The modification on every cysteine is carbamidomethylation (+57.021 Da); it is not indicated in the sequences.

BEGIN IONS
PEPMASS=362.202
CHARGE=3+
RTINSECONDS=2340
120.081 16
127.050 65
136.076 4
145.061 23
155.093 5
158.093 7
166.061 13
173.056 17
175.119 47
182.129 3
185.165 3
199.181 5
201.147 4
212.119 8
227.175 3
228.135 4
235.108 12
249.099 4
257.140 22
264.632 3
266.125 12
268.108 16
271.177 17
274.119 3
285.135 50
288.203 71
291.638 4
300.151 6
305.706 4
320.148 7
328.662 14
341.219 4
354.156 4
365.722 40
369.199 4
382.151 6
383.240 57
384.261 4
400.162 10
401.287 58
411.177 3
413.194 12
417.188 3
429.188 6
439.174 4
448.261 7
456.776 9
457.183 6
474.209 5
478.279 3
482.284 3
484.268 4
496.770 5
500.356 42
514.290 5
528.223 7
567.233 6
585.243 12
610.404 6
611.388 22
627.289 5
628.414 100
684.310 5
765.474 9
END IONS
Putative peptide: GDFHQVIIR (confidence 0.99)
Modifications: none; Molecular formula: C49H77N15O13; Matched intensity: 72%; Species: Homo sapiens
Fragment ions:
imm F 120.081
a2 145.061
y1-NH3 158.093
b2 173.056
y1 175.119
internal II-CO 199.181
y3++ 201.147
internal II 227.175
internal QV 228.135
internal FH-CO 257.140
internal HQ 266.125
y2-NH3 271.177
internal FH 285.135
y2 288.203
internal QVI 341.219
y6++ 383.240
y3-NH3 384.261
internal DFH 400.162
y3 401.287
internal FHQ 413.194
a4 429.188
b4-H2O 439.174
y7-NH3++ 448.261
y7++ 456.776
b4 457.183
internal HQVI 478.279
y4 500.356
y8++ 514.290
internal DFHQ 528.223
b5-H2O 567.233
b5 585.243
y5-NH3 611.388
y5 628.414
b6 684.310
y6 765.474

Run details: Sampled organism(s): Homo sapiens. The sample: clinical group: histologically normal; time: fetal; material: gut; extract: basic reversed-phase peptide fractionation; method: basic reversed-phase fractionation, LTQ Orbitrap Elite; fraction: 09. MS/MS fragmentation: HCD.